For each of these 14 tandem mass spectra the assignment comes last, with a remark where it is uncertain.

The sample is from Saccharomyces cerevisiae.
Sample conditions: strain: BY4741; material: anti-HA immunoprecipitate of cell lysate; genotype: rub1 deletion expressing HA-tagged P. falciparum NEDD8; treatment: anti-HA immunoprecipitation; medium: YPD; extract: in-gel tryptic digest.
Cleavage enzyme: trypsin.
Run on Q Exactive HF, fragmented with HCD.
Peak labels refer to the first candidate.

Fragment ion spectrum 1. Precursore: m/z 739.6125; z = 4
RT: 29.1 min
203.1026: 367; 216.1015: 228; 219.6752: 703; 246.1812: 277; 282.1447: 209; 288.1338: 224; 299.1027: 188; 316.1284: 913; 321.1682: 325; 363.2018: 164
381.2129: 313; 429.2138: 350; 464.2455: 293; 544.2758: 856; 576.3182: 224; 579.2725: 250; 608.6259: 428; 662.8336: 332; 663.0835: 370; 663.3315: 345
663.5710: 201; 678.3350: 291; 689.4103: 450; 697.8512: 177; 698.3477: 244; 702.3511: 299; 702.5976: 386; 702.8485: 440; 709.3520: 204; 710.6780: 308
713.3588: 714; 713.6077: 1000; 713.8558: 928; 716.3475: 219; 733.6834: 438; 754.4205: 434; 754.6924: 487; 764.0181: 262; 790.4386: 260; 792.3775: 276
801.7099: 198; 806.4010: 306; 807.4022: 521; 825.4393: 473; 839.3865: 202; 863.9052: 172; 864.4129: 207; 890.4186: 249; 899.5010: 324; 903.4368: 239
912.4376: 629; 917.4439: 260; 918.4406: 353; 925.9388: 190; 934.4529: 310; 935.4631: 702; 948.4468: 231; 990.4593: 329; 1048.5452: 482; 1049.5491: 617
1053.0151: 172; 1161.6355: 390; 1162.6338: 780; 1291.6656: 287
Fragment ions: b2 = 203.1026, y2 = 246.1812, y5 = 576.3182, y6 = 689.4103, y7 = 790.4386, y17 2+ = 864.4129, b9 = 918.4406, y13-NH3 = 1291.6656
Top hit: TTTAPSVYPLVPGC(cam)SDTSGSSVTLGC(cam)LVK isolated at M+1
Reliability: tentative, 50%

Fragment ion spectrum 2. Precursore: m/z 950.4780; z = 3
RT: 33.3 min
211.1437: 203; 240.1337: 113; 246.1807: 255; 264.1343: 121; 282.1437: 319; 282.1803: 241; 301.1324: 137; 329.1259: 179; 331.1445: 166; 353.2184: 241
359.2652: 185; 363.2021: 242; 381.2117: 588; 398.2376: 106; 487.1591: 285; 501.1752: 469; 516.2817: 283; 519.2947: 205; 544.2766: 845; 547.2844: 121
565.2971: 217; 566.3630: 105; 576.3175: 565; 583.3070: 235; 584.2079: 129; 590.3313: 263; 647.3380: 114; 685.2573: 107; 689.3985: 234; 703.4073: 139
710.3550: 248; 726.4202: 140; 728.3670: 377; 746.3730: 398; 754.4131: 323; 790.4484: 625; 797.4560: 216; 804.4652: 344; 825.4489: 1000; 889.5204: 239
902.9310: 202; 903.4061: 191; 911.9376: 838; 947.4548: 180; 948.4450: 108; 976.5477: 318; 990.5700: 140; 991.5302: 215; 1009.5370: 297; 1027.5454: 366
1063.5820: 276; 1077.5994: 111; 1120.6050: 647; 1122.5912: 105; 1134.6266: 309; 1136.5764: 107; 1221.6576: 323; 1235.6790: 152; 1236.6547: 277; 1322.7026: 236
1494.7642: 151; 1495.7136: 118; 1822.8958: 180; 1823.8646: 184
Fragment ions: int. PL = 211.1437, y2 = 246.1807, b3-H2O = 282.1437, int. PLA = 282.1803, int. PGC(pam) = 329.1259, int. LGC(cam) = 331.1445, y3 = 359.2652, int. PPSV = 381.2117, int. PGC(pam)GD = 501.1752, y4 = 519.2947, int. PPSVY = 544.2766, b6-H2O = 565.2971, y5 = 576.3175, b6 = 583.3070, y6 = 689.3985, y14-H2O 2+ = 710.3550, b7-H2O = 728.3670, b7 = 746.3730, y7 = 790.4484, y8 = 889.5204, y18-H2O 2+ = 902.9310, y18 2+ = 911.9376, y19 2+ = 947.4548, y9 = 976.5477, b10-H2O = 1009.5370, b10 = 1027.5454, y10 = 1063.5820, y11 = 1120.6050, y12 = 1221.6576, y13 = 1322.7026, y15 = 1494.7642
Top hit: TTPPSVYPLAPGC(pam)GDTTGSSVTLGC(cam)LVK
Reliability: fair, 70%

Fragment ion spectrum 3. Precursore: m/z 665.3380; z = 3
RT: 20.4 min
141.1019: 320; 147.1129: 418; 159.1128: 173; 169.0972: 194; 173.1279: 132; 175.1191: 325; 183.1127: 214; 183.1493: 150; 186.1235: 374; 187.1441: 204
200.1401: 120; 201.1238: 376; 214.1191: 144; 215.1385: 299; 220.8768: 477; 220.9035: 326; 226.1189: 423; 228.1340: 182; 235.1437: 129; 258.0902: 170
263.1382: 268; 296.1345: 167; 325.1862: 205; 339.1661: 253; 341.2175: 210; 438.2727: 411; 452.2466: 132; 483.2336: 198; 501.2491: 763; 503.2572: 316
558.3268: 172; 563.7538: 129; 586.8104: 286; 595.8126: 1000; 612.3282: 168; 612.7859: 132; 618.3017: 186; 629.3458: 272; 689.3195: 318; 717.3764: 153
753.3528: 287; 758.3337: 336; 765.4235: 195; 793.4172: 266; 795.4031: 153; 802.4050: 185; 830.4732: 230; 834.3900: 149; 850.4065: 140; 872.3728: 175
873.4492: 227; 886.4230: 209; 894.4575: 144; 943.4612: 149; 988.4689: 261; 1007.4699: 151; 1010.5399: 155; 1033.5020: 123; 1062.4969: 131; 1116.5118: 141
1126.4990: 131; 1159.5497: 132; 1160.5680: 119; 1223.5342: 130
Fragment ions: no ion series assigned
Top hit: no reliable match

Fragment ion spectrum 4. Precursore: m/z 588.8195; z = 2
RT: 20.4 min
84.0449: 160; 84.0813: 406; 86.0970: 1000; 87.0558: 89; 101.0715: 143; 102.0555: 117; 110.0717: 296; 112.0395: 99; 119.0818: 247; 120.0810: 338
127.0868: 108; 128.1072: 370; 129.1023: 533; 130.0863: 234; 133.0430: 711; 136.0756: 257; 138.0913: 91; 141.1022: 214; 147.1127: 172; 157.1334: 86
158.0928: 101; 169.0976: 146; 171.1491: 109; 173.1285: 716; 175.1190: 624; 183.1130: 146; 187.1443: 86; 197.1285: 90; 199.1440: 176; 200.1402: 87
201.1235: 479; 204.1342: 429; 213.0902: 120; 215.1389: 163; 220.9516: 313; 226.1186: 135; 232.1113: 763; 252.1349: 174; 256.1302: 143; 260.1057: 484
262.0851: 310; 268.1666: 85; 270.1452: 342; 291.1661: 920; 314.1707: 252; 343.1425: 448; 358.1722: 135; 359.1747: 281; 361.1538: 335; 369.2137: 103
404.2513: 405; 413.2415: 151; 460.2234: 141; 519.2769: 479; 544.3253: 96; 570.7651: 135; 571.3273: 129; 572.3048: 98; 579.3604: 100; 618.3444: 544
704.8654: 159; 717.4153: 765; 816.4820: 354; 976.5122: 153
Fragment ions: no ion series assigned
Top hit: no peptide assigned

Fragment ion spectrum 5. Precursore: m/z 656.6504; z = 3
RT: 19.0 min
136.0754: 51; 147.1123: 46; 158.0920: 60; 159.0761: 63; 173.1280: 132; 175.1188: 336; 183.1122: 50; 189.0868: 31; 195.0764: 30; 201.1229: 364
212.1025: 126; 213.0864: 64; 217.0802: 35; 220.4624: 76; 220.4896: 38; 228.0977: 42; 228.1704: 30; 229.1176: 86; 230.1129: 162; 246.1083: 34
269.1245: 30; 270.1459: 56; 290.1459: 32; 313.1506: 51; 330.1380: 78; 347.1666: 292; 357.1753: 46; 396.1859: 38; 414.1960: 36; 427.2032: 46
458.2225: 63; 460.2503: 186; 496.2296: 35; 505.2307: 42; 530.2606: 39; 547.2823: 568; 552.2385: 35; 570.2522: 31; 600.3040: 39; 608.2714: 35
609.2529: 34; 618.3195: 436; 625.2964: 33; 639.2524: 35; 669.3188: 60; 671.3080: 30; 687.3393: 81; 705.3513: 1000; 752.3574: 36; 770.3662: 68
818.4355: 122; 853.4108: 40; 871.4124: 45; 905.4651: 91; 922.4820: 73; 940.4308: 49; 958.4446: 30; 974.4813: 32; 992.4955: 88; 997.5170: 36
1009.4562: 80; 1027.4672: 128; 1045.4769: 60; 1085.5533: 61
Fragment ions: y1-NH3 = 158.0920, int. SA = 159.0761, y1 = 175.1188, int. TS = 189.0868, a2 = 201.1229, int. TQ-H2O = 212.1025, int. SAS-H2O = 228.0977, b2 = 229.1176, int. TQ = 230.1129, int. SAS = 246.1083, y2 = 290.1459, y3-NH3 = 330.1380, y3 = 347.1666, b3 = 357.1753, y4 = 460.2503, y5-NH3 = 530.2606, y5 = 547.2823, y6-H2O = 600.3040, y6 = 618.3195, y7-H2O = 687.3393, y7 = 705.3513, y8 = 818.4355, y9 = 905.4651, y10-H2O = 974.4813, y10 = 992.4955
Top hit: DIQM(cam)TQTTSSLSASLGDR
Reliability: tentative, 40%
Other candidates: D(cam)IQMTQTTSSLSASLGDR - speculative, 15%

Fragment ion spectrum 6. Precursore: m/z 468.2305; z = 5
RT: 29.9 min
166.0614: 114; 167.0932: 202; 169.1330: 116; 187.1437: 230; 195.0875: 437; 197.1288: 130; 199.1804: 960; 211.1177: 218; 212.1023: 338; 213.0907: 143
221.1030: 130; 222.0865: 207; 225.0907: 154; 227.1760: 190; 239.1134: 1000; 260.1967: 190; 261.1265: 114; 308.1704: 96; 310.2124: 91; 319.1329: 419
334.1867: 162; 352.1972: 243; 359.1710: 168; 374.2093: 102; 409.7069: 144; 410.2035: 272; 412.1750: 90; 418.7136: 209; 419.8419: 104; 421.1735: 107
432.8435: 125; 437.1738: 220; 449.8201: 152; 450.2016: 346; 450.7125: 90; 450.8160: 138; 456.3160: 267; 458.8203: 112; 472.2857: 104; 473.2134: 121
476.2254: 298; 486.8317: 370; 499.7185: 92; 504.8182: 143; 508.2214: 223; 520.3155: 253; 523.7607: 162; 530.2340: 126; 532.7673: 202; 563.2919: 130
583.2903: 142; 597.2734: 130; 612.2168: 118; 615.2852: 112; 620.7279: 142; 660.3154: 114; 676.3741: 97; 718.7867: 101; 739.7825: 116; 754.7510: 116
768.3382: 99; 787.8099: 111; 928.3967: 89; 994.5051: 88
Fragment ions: y3 2+ = 187.1437, a2 = 199.1804, b2 = 227.1760, y2 = 260.1967, b3-H2O = 310.2124, int. ITH-H2O = 334.1867, int. ITH = 352.1972, int. PNF = 359.1710, int. IM(ox)L = 374.2093, y7-CH4SO 2+ = 418.7136, y7 2+ = 450.7125, y4-CH4SO = 456.3160, int. PNFN = 473.2134, y8-CH4SO 2+ = 476.2254, y8-NH3 2+ = 499.7185, y8 2+ = 508.2214, y4 = 520.3155, int. PNFNG = 530.2340, y10-CH4SO 2+ = 583.2903, y10 2+ = 615.2852, b6 = 676.3741, y16-NH3 2+ = 928.3967, b9 = 994.5051
Top hit: IITHPNFNGNTLDNDIM(ox)LIK plus a calcium ion in place of two protons (+37.947 Da), site not determined
Reliability: tentative, 40%

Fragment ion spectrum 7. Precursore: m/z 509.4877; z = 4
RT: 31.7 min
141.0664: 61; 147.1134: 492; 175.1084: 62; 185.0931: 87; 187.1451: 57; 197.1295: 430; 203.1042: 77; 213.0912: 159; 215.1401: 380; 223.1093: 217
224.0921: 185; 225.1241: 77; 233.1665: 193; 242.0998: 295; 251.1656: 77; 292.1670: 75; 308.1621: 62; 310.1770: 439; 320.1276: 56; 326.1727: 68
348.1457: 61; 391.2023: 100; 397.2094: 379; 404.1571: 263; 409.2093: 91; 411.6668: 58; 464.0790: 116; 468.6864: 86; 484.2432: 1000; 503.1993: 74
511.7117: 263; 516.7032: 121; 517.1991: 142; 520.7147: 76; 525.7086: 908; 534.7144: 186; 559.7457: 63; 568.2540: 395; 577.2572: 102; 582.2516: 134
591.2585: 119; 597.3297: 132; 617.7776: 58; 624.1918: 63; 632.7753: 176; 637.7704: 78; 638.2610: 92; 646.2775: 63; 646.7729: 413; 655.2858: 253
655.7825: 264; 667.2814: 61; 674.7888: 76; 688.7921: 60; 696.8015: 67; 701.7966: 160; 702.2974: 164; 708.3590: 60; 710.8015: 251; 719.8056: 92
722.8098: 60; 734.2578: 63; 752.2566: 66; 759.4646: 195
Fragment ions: y1 = 147.1134, a2 = 215.1401, b2-H2O = 225.1241, y2-H2O = 292.1670, y2 = 310.1770, b3-H2O = 326.1727, y3 = 397.2094, y4 = 484.2432, y5 = 597.3297, y11 2+ = 674.7888, y6-NH3 = 708.3590
Top hit: ELTTEIDNNIEQISSYK with a potassium ion in place of a proton (+37.956 Da); the site is not settled
Reliability: tentative, 40%

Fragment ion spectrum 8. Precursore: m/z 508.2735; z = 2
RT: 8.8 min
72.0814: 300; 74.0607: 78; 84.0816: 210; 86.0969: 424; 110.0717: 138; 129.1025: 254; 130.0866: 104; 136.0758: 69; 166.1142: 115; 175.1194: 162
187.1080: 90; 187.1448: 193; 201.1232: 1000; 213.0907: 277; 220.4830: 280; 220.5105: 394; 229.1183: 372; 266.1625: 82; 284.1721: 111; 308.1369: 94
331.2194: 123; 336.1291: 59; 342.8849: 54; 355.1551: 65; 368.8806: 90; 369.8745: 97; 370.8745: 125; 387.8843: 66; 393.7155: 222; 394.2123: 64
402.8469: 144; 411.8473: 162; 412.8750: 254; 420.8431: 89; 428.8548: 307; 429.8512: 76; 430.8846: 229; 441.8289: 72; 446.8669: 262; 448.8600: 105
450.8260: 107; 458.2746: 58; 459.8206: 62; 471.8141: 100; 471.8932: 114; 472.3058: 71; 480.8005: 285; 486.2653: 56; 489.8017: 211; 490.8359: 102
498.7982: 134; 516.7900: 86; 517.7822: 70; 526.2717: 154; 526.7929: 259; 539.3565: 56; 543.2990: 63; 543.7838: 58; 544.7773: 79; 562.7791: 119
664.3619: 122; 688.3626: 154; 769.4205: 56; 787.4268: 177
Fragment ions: Imm-V = 72.0814, Imm-T = 74.0607, Imm-K-NH3 = 84.0816, Imm-L/I = 86.0969, Imm-H = 110.0717, y1-H2O = 129.1025, y1-NH3 = 130.0866, a2 = 201.1232, b2 = 229.1183, y2-H2O = 266.1625, y2 = 284.1721, y7 2+ = 394.2123, y4 = 486.2653, y6 = 688.3626, y7-H2O = 769.4205, y7 = 787.4268
Top hit: DIVTTTTHK
Reliability: fair, 65%

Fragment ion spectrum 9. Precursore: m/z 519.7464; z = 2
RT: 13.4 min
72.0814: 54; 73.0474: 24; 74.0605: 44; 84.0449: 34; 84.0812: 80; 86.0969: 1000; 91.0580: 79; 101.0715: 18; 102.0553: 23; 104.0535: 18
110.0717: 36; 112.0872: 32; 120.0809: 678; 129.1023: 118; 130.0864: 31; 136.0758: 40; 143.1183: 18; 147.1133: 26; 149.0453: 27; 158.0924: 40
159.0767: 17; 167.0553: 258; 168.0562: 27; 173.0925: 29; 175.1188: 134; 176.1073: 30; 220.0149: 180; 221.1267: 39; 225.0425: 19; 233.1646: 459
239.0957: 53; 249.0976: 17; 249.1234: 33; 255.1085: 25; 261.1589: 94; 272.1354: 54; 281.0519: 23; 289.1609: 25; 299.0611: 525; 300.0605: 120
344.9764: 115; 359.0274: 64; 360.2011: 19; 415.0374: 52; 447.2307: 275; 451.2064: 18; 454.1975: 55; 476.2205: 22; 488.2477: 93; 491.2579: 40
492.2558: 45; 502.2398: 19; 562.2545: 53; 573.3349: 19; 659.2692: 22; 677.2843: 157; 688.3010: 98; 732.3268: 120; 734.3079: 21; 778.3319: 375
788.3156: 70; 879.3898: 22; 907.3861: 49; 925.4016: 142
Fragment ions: Imm-T = 74.0605, Imm-L/I = 86.0969, Imm-R-NH3 = 112.0872, Imm-F = 120.0809, y1-NH3 = 158.0924, int. SA = 159.0767, y1 = 175.1188, int. FT-CO = 221.1267, a2 = 233.1646, int. FT = 249.1234, b2 = 261.1589, y2-NH3 = 272.1354, y2 = 289.1609, y3 = 360.2011, y4 = 447.2307, y8-H2O 2+ = 454.1975, y5 = 562.2545, y6-H2O = 659.2692, y6 = 677.2843, b7-H2O = 732.3268, y7 = 778.3319, y8-H2O = 907.3861, y8 = 925.4016
Top hit: IFTS(fo)DSANR
Reliability: good, 90%
Formula: C43H67N13O17 | Bonds covered: 8 of 8 | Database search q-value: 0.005 | From protein: Single-stranded nucleic acid-binding protein (SBP1, P10080) | Protein's organism: Saccharomyces cerevisiae

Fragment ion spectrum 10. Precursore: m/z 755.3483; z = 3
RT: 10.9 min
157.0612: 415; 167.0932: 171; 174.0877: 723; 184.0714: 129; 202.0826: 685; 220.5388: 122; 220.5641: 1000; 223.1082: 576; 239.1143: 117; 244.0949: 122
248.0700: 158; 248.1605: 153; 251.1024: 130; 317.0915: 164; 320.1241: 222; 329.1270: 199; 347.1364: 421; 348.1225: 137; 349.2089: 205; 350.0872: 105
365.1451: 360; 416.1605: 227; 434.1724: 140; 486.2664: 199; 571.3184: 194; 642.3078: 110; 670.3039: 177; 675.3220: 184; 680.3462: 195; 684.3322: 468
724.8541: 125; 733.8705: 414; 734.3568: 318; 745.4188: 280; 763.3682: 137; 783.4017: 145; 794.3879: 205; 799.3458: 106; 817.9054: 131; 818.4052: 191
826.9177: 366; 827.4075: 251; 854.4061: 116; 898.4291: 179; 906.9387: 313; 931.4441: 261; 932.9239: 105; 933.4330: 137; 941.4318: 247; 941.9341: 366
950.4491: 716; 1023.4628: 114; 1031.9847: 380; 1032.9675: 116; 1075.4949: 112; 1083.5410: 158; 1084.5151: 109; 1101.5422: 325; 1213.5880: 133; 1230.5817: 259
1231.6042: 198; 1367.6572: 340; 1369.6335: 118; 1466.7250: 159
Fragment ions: a2 = 174.0877, b2-H2O = 184.0714, b2 = 202.0826, int. SY-CO = 223.1082, int. HT = 239.1143, int. SC(cam) = 248.0700, y2 = 248.1605, int. SY = 251.1024, b3-H2O = 347.1364, b3-NH3 = 348.1225, y3 = 349.2089, b3 = 365.1451, b4-H2O = 434.1724, y4 = 486.2664, y11-H2O 2+ = 675.3220, y5 = 680.3462, y11 2+ = 684.3322, y12-H2O 2+ = 724.8541, y12 2+ = 733.8705, y13 2+ = 783.4017, y6 = 794.3879, y14-H2O 2+ = 817.9054, y14-NH3 2+ = 818.4052, y14 2+ = 826.9177, y15-NH3 2+ = 898.4291, y15 2+ = 906.9387, y7 = 931.4441, y16-H2O 2+ = 941.4318, y16-NH3 2+ = 941.9341, y16 2+ = 950.4491, y17-NH3 2+ = 1023.4628, y17 2+ = 1031.9847, y18 2+ = 1075.4949, y9-H2O = 1083.5410, y11 = 1367.6572, y12 = 1466.7250
Top hit: NSYSC(cam)SVVHEGLHNH(cam)HTTK
Reliability: good, 85%
Formula: C94H142N32O32S | Bonds covered: 14 of 18 | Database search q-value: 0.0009

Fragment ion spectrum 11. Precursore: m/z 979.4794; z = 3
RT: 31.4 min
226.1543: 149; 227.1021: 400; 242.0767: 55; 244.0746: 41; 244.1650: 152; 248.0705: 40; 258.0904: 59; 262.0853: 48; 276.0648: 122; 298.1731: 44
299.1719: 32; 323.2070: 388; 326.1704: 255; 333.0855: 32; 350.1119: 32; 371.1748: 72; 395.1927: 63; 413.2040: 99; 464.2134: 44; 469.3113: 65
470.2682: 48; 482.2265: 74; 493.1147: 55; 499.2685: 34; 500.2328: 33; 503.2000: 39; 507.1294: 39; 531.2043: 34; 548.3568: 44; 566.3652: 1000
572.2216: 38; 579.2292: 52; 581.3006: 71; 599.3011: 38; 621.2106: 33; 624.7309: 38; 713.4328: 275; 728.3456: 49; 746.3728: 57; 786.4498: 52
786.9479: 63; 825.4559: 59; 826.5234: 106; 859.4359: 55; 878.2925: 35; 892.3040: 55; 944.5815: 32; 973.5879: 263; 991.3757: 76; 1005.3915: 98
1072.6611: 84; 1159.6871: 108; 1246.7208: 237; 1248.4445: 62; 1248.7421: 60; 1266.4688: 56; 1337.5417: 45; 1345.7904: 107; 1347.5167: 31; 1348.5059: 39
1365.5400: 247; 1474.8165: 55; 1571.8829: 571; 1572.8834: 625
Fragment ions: y2-H2O = 226.1543, int. PE = 227.1021, int. C(cam)T-H2O = 244.0746, y2 = 244.1650, a2 = 248.0705, int. C(cam)T = 262.0853, b2 = 276.0648, int. TVP = 298.1731, int. PPK = 323.2070, int. VPE = 326.1704, b3 = 333.0855, int. PEVS = 413.2040, y4 = 469.3113, b4 = 493.1147, int. PEVSS = 500.2328, b8 2+ = 503.2000, y5 = 566.3652, int. PEVSSV = 599.3011, b5 = 621.2106, b10-H2O 2+ = 624.7309, y6 = 713.4328, y14 2+ = 786.4498, y14 2+ isotope = 786.9479, y7 = 826.5234, b7 = 892.3040, y8 = 973.5879, b8 = 1005.3915, y9 = 1072.6611, y10 = 1159.6871, y11 = 1246.7208, b10 = 1266.4688, a11 = 1337.5417, y12 = 1345.7904, b11-H2O = 1347.5167, b11-NH3 = 1348.5059, b11 = 1365.5400, y13 = 1474.8165, y14 = 1571.8829, y14 isotope = 1572.8834
Top hit: DC(cam)GC(cam)KPC(pam)IC(cam)TVPEVSSVFIFPPKPK
Reliability: fair, 75%

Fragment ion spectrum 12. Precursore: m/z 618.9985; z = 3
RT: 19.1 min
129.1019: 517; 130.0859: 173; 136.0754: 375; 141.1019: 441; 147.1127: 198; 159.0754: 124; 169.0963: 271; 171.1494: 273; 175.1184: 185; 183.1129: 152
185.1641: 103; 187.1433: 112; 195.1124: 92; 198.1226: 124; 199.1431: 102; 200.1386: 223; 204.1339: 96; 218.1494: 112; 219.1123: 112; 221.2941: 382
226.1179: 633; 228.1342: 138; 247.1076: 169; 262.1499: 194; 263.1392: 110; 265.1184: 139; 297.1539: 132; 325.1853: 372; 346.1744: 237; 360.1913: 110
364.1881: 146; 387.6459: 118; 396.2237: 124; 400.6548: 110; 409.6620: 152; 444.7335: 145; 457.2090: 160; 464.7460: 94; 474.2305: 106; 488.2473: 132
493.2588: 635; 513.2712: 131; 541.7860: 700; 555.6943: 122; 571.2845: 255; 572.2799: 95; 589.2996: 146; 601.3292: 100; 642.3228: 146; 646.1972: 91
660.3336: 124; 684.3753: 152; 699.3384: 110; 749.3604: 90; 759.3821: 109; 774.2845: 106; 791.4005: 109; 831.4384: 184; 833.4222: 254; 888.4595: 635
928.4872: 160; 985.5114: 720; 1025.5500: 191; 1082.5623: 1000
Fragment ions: y1-H2O = 129.1019, y1-NH3 = 130.0859, Imm-Y = 136.0754, a2 = 141.1019, y1 = 147.1127, b2 = 169.0963, int. PP = 195.1124, int. PQ-CO = 198.1226, y2-H2O = 200.1386, y2 = 218.1494, int. PQ = 226.1179, int. QV = 228.1342, int. YT-H2O = 247.1076, int. VY = 263.1392, int. YT = 265.1184, b3 = 297.1539, int. PQV = 325.1853, int. VYT-H2O = 346.1744, int. VYT = 364.1881, b4 = 396.2237, y7 2+ = 444.7335, int. PQVY = 488.2473, y8 2+ = 493.2588, y9 2+ = 541.7860, int. PQVYT = 589.2996, b6-H2O = 642.3228, b6 = 660.3336, y6 = 791.4005, y7 = 888.4595, y8 = 985.5114, y9 = 1082.5623
Top hit: APQVYTIPPPKE(cam)QMAK
Reliability: tentative, 45%
Other candidates: APQVYTIPPPKEQM(cam)AK - speculative, 20%; APQVYTIPPPK(cam)EQMAK - speculative, 10%

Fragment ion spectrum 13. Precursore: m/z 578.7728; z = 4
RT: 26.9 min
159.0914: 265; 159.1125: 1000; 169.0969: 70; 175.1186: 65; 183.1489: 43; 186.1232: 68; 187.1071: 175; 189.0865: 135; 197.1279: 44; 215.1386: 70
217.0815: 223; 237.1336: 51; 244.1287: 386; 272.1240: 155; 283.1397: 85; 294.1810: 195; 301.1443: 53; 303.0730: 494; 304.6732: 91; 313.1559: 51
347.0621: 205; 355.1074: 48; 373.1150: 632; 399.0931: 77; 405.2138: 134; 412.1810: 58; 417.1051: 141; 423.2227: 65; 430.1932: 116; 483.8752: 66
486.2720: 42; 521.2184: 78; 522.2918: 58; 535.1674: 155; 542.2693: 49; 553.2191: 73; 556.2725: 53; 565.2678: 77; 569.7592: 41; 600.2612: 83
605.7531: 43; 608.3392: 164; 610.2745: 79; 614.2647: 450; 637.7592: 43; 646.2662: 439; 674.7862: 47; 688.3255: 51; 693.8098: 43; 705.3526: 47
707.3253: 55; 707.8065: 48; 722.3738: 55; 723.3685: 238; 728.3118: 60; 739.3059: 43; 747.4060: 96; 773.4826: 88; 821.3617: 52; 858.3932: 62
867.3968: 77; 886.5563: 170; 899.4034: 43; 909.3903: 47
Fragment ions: Imm-W = 159.0914, a2 = 159.1125, b2-H2O = 169.0969, b2 = 187.1071, y2 = 294.1810, y5 2+ = 304.6732, y3-H2O = 405.2138, y3 = 423.2227, y5 = 608.3392, b11-NH3 2+ = 637.7592, b11 2+ = 646.2662, y6-NH3 = 705.3526, b12 2+ = 739.3059
Top hit: SVSELPIM(ox)HQDWLNGKEFK and a calcium ion in place of two protons (+37.947 Da), position not fixed by the fragments
Reliability: speculative, 35%

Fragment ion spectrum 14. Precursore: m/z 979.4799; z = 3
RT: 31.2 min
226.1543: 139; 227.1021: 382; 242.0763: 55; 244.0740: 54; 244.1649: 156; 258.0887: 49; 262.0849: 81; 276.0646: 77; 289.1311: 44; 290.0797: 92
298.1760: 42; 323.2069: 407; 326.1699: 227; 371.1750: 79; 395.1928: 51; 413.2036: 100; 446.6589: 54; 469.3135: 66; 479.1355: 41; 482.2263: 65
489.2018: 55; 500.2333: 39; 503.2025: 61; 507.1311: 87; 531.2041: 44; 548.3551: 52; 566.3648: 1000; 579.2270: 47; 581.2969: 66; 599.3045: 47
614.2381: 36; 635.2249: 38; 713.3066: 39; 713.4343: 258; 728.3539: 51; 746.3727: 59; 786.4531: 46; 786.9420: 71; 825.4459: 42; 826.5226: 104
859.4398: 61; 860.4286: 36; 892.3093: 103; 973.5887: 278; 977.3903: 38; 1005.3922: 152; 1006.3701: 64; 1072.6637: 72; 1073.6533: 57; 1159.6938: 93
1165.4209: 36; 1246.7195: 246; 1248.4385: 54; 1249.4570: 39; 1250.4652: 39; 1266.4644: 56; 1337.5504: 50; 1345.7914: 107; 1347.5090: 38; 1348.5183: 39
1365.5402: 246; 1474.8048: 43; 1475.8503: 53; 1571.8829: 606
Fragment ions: no ion series assigned
Top hit: no confident match